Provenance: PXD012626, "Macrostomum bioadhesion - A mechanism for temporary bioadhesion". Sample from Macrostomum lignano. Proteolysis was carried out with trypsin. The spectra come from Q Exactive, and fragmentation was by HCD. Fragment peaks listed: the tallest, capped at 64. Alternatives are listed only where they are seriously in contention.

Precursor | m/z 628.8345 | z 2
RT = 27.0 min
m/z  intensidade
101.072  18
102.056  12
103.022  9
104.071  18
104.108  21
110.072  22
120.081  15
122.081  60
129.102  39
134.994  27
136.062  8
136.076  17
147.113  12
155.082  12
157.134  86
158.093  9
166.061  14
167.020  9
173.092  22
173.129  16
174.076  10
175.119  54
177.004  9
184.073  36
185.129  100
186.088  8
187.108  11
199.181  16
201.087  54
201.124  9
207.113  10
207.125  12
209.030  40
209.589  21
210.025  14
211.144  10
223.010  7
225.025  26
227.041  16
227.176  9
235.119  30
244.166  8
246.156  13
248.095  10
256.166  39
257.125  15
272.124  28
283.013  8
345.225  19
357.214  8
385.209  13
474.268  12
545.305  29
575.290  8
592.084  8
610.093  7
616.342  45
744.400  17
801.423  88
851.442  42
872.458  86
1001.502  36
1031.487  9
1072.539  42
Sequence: ALAEAGQAAEVAR 99%
Mods: none | Formula: C52H89N17O19 | Precursor mass error: +1.9 ppm | Explained intensity: 56% | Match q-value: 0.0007 | Order taken from the database: A1-L2
Peak annotations: 101.07 (imm(Q)), 102.06 (imm(E)), 157.13 (a2), 158.09 (y1-NH3), 173.09 (int. AE-CO), 175.12 (y1), 185.13 (b2), 186.09 (int. GQ), 201.09 (int. AE), 246.16 (y2), 256.17 (b3), 257.13 (int. AGQ), 272.12 (int. AEA), 345.23 (y3), 357.21 (a4), 385.21 (b4), 474.27 (y4), 545.31 (y5), 616.34 (y6), 744.40 (y7), 801.42 (y8), 872.46 (y9), 1001.50 (y10), 1072.54 (y11)